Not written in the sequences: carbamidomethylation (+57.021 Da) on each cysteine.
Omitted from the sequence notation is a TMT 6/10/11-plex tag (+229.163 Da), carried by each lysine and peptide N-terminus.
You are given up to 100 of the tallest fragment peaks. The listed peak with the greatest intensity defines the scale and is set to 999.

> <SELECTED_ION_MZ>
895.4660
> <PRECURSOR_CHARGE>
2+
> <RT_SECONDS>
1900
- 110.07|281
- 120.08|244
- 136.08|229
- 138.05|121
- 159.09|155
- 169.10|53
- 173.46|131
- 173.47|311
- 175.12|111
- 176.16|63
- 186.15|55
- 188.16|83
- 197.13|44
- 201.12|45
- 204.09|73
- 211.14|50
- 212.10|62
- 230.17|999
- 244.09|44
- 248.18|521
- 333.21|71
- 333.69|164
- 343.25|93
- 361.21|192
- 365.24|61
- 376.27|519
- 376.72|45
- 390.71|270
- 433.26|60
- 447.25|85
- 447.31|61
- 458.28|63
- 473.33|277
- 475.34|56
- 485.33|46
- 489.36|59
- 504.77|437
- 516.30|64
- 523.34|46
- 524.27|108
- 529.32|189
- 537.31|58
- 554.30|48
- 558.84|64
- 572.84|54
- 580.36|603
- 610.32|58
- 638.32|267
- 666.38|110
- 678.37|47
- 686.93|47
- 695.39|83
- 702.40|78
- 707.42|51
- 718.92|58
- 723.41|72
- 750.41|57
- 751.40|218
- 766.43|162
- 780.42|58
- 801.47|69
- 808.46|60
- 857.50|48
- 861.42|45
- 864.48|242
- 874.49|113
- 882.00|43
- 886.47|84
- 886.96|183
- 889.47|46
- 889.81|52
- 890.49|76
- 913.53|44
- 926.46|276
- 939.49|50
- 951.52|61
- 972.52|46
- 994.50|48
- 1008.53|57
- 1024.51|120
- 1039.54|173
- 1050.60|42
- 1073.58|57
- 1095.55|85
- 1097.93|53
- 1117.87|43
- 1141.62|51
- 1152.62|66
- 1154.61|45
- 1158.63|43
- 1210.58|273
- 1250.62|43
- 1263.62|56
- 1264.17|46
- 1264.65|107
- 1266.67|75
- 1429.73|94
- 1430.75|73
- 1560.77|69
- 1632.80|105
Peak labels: 376.27 y1 +K; 523.34 y2 +F; 580.36 y3 +G; 695.39 y4 +D; 766.43 y5 +A; 926.46 y6 +C; 1039.54 y7 +L; 1152.62 y8 +L; 1266.67 y9 +N; 1429.73 y10 +Y; 361.21 b1 +M; 524.27 b2 +Y; 638.32 b3 +N; 751.40 b4 +L; 864.48 b5 +L; 1024.51 b6 +C; 1095.55 b7 +A; 1210.58 b8 +D; 678.37 y4-NH3; 333.21 a1; 610.32 a3; 723.41 a4; 886.47 parent-H2O^2; 886.96 parent-NH3^2; 244.09 int ADG; 120.08 F immonium; 136.08 Y immonium; 230.17 whole tag
Leading candidate: MYNLLCADGFK, probability 90%
Chemical formula: C75[13C]8H130N16[15N]2O21S2
Theoretical neutral mass: 1788.9308 Da
Explained intensity: 46%
Cleavages seen: 10 of 10
Precursor neutral mass: 1788.917 Da

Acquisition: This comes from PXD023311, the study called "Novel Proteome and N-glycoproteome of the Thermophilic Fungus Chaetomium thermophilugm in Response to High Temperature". The origin of the sample is Thermochaetoides thermophila. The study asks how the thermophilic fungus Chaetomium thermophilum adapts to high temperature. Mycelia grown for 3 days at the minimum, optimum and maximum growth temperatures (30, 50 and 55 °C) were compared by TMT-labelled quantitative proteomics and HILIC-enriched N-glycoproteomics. Sample conditions: strain: CGMCC 3.17990; material: mycelium; medium: CCM medium; time: 3 days growth; temperature: 30, 50 and 55 °C mixed in one TMT set; fraction: 1. Digestion: trypsin. MS/MS on Q Exactive Plus, fragmentation by HCD.